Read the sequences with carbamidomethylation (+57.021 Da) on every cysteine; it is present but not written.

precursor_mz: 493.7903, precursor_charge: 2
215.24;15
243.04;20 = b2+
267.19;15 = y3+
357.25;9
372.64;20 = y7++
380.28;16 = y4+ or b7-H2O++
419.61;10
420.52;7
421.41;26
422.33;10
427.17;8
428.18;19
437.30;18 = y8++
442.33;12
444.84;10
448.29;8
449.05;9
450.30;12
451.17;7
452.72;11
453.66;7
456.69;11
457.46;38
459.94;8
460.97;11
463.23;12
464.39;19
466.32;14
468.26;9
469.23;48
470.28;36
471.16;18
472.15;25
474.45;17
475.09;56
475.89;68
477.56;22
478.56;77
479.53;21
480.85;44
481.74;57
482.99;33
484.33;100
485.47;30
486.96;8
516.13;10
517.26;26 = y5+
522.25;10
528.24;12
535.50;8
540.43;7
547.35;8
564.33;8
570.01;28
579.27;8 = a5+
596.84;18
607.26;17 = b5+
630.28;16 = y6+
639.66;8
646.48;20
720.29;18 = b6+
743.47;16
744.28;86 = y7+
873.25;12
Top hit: IENIHIGGK(+6.02) (almost certain)
Calculated mass: 985.5652 Da | Explained intensity: 19% | Bonds covered: 6 of 8 | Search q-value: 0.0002 | Species: Mus musculus | Order not shown by the fragments: G7-K9

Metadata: Sample organism: Mus musculus. Conditions of this sample: strain: TtT/GF; material: cultured cells; silac mix: vehicle (light) and TGFβ (heavy); fraction: fraction 16. Enzymatic digestion was performed using trypsin. Note that the instrument was LTQ Orbitrap. Fragments were measured at unit resolution, so match them within 0.5 m/z.